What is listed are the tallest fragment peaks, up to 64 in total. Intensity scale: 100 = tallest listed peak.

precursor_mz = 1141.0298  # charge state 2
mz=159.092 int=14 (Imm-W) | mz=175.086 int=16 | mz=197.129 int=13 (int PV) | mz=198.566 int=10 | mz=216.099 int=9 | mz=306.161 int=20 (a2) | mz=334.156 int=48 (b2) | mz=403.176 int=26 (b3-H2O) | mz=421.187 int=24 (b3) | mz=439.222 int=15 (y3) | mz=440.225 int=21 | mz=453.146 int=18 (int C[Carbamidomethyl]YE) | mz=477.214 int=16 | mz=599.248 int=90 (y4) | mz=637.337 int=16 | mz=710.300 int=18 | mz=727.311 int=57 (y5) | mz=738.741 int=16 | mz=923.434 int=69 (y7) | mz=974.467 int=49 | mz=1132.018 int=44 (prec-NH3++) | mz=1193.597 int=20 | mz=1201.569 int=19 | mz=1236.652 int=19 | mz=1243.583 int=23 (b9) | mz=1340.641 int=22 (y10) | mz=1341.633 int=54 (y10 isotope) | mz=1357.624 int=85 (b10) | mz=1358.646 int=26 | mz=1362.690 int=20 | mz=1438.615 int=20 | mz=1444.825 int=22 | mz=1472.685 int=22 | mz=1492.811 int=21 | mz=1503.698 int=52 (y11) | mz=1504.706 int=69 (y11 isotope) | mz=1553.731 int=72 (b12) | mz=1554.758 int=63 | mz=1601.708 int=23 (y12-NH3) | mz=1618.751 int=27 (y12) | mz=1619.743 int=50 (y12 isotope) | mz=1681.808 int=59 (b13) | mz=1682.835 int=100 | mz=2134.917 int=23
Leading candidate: FWSLQDYFRNPVQC[Carbamidomethyl]YEK isolated at M+1
Chance of being right: 75%
Next best: FWSLQDYFRN[Deamidated]PVQC[Carbamidomethyl]YEK, 10%; FWSLQ[Deamidated]DYFRNPVQC[Carbamidomethyl]YEK, 5%
Protein's organism: Homo sapiens | Precursor neutral mass: 2280.045 Da (M+1 peak)

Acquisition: The sample is from Homo sapiens. Sample conditions: strain: U2OS; treatment: hydroxyurea; time: 24 h; extract: His10-SUMO-2 conjugate purification (denaturing). The proteins had been digested by trypsin. Fragmentation type: HCD.